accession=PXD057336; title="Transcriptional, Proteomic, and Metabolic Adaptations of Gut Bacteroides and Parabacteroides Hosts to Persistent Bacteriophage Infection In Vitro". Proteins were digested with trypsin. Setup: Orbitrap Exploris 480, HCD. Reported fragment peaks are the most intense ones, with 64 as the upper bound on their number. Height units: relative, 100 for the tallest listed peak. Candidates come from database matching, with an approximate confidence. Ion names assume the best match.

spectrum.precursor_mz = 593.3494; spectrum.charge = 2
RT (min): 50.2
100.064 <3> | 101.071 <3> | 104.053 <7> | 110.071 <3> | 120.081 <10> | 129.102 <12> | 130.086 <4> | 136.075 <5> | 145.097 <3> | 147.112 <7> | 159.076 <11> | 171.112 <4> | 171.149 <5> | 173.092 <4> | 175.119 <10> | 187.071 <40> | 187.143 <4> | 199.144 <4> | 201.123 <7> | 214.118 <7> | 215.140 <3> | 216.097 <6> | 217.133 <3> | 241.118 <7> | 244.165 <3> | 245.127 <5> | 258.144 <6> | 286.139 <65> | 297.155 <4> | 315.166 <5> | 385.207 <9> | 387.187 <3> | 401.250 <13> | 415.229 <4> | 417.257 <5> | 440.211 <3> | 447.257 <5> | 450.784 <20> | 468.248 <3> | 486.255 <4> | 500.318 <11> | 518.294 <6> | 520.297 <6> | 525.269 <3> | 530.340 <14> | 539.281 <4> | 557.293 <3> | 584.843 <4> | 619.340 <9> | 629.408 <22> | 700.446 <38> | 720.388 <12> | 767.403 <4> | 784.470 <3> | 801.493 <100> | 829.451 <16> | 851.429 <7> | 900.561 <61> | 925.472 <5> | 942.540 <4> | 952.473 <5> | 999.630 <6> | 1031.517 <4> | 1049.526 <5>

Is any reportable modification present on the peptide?
No, none.

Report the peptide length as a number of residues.
11 residues in total.

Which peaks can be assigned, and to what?
145.097: int TA-CO; 159.076: a2; 171.112: int AV; 171.149: int VV-CO; 173.092: int TA; 175.119: y1; 187.071: b2; 199.144: int VV; 201.123: int VT; 258.144: a3; 286.139: b3; 385.207: b4; 401.250: y7++; 417.257: y3; 450.784: y8++; 468.248: b5-H2O; 486.255: b5; 500.318: y9++; 530.340: y4; 539.281: b6-H2O; 557.293: b6; 584.843: precursor-NH3++; 629.408: y5; 700.446: y6; 784.470: y7-NH3; 801.493: y7; 900.561: y8; 999.630: y9

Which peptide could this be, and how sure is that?
DAVVTAVINKR
Estimated confidence: very strong, 99%
Likely interfering peptide: VNTISQSPTMTTAGSGVK, charge 3, m/z 593.64; its peaks: 147.112: y1; 214.118: b2; 315.166: b3; 447.257: y5; 518.294: y6; 619.340: y7; 720.388: y8; 851.429: y9; 952.473: y10; 1049.526: y11